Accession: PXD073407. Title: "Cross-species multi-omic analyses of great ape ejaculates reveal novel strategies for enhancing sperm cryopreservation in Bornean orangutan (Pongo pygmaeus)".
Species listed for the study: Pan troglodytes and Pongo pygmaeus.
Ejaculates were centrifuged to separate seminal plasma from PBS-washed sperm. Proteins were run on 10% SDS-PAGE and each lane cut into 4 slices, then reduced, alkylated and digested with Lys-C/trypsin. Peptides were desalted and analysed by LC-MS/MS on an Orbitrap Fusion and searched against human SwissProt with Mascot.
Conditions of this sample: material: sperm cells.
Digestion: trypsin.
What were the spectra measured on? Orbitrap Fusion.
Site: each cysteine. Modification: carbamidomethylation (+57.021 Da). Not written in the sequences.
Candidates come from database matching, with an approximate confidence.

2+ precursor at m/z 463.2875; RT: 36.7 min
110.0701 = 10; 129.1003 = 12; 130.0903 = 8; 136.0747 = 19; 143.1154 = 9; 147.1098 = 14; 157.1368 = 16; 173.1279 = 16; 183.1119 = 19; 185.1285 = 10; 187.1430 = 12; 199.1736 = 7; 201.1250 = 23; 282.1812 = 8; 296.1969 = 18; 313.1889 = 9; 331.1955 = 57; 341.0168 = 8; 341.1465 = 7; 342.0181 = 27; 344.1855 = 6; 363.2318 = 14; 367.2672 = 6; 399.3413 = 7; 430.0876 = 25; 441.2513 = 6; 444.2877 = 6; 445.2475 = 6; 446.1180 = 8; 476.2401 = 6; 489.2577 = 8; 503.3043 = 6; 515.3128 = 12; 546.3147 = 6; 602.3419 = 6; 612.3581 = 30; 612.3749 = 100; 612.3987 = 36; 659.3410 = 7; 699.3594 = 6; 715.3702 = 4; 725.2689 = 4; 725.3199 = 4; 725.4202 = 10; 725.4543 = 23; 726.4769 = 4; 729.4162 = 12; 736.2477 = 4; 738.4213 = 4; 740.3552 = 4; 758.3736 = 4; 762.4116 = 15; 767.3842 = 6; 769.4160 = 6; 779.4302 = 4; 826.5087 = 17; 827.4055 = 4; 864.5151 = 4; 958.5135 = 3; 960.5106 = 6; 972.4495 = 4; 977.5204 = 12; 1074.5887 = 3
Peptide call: VTLPAIPSK (confident, 99%)
Modified residues: none
Chemical formula: C43H76N10O12
Monoisotopic mass: 924.5644 Da
Bond coverage: 6 of 8
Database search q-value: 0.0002
Neutral mass: 924.560 Da
Matched peaks: {"331.1955": "y3", "444.2877": "y4", "515.3128": "y5", "612.3749": "y6", "725.4543": "y7", "363.2318": "y7++", "826.5087": "y8", "201.1250": "b2", "313.1889": "y3-H2O", "183.1119": "b2-H2O", "296.1969": "b3-H2O", "173.1279": "a2", "185.1285": "internal AI", "282.1812": "internal LPA"}